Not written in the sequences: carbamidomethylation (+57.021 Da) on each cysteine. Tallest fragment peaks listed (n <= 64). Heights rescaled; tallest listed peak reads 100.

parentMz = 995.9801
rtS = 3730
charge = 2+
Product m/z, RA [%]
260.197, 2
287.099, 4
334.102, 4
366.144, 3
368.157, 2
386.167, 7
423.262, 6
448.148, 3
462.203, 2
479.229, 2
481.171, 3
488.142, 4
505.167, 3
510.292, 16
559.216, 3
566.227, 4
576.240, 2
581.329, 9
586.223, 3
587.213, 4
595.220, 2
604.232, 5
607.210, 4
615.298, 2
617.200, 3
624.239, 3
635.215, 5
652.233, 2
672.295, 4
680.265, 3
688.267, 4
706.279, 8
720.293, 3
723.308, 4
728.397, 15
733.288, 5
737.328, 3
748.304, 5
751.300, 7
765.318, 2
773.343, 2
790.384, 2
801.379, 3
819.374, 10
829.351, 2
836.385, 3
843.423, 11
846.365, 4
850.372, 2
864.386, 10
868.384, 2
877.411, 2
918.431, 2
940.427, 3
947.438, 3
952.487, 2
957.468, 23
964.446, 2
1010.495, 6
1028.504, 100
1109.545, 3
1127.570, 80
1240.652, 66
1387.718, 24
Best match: VGNDW(+31.99)FLVANDFASYLK
Match probability: 90%
Also possible: n/a
PTMs: dioxidation on W5; Formula: C93H131N21O28; Calculated mass: 1989.9472 Da; Error: -0.8 ppm; Intensity explained: 79%; Bonds covered: 12 of 16; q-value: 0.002; Observed mass: 1989.946 Da
Annotation:
* 260.20 = y2
* 423.26 = y3
* 510.29 = y4
* 581.33 = y5
* 728.40 = y6
* 843.42 = y7
* 957.47 = y8
* 1028.50 = y9
* 1127.57 = y10
* 1240.65 = y11
* 1387.72 = y12
* 386.17 = b4
* 604.23 = b5
* 751.30 = b6
* 864.39 = b7
* 1010.50 = y9-H2O
* 368.16 = b4-H2O
* 586.22 = b5-H2O
* 587.21 = b5-NH3
* 733.29 = b6-H2O
* 576.24 = a5
* 723.31 = a6
* 287.10 = internal-GND
* 334.10 = internal-DW(+31.99)
* 366.14 = internal-W(+31.99)F
* 448.15 = internal-NDW(+31.99)
* 479.23 = internal-W(+31.99)FL
* 481.17 = internal-DW(+31.99)F
* 505.17 = internal-GNDW(+31.99)

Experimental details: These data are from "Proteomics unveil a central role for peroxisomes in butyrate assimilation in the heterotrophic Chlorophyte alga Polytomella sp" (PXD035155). Organism of origin: Polytomella sp. SAG 198.80. Total cell proteins stacked in 12% SDS-PAGE, in-gel trypsin digestion; nanoLC-MS/MS on Ultimate 3000 RSLCnano with C18 column (80 min gradient) and Q Exactive HF; label-free MS1 quantification. Recorded for this sample: strain: SAG 198.80; material: cells; medium: HBP medium with butyrate (1 gC/L); time: exponential growth phase. Proteolysis was carried out with trypsin. Measured on Q Exactive HF.